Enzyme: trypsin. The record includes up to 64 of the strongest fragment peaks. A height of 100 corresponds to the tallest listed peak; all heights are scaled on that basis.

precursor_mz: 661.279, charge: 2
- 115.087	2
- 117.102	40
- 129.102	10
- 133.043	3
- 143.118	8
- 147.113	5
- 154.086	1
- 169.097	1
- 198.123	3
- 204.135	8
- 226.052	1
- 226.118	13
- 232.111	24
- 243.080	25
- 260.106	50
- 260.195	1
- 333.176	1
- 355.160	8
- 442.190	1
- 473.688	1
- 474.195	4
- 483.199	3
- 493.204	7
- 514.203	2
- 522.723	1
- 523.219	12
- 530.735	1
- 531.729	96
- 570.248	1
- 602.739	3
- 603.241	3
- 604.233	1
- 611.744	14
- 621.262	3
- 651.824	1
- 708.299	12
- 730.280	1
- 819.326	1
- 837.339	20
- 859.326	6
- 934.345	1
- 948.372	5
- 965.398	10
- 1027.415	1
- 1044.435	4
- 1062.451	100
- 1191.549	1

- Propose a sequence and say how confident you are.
  VC(+57.02)PQESQC(+57.02)EGK [99%]

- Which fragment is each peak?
  129.102 -> y1-H2O; 133.043 -> imm(C(cam)); 147.113 -> y1; 198.123 -> PQ-CO internal; 204.135 -> y2; 226.118 -> PQ internal; 232.111 -> a2; 260.106 -> b2; 333.176 -> y3; 355.160 -> PQE internal; 442.190 -> PQES internal; 474.195 -> y8-H2O++; 483.199 -> y8++; 493.204 -> y4; 522.723 -> y9-H2O++; 523.219 -> y9-NH3++; 531.729 -> y9++; 570.248 -> PQESQ internal; 602.739 -> y10-H2O++; 603.241 -> y10-H2O++ isotope; 604.233 -> y5-NH3; 611.744 -> y10++; 621.262 -> y5; 708.299 -> y6; 730.280 -> PQESQC(+57.02) internal; 819.326 -> y7-H2O; 837.339 -> y7; 948.372 -> y8-NH3; 965.398 -> y8; 1044.435 -> y9-H2O; 1062.451 -> y9

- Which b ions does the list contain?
  b2.

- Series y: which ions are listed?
  y1, y2, y3, y4, y5, y6, y7, y8, y9 and y10.

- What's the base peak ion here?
  mz=1062.451; ion=y9; description=the last 9 residues (PQESQCEGK), charge 1+